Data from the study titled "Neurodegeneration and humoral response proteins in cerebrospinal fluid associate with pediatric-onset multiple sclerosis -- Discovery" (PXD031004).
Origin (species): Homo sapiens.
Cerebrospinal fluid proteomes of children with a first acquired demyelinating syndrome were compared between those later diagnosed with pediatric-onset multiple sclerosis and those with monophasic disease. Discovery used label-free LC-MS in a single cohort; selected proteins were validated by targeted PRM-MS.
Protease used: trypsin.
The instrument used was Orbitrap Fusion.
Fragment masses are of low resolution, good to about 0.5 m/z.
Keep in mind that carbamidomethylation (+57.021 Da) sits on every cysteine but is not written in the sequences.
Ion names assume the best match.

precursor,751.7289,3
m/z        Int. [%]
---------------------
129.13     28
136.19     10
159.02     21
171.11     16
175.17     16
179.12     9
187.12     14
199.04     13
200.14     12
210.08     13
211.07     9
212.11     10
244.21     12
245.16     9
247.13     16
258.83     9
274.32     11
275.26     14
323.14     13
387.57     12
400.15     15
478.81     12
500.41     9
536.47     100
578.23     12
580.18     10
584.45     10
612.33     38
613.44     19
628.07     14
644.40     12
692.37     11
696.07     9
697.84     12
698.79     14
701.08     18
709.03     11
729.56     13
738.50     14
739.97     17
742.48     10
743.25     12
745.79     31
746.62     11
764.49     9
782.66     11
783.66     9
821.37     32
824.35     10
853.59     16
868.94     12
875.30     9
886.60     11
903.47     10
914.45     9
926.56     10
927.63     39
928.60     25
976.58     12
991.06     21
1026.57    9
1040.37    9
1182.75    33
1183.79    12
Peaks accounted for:
- 536.47: b(9) 2+
- 927.63: y(17) 2+
- 612.33: y(5)
- 1182.75: y(11)
- 821.37: b(15) 2+
- 745.79: p-H2O 3+
- 159.02: Imm-W
- 613.44: y(5) iso1
- 701.08: b(12) 2+
- 175.17: y(1)
- 853.59: y(8)
- 400.15: b(3)
- 1183.79: y(11) iso1
- 244.21: b(2)
- 478.81: b(8) 2+
- 782.66: y(7)
- 274.32: y(2)
- 584.45: b(5)
- 926.56: b(17) 2+
- 764.49: y(7)-H2O
- 1040.37: b(19) 2+
Assignment: GWRPSSREDSLEAGLPLQVR
Probability: 0.99
Precursor error: -0.6 ppm
Species: Homo sapiens
Observed mass: 2252.165 Da
Order not fixed by the main ion series: G1-W2, P4-S5, S6-E8, S10-E12, G14-L15, P16-L17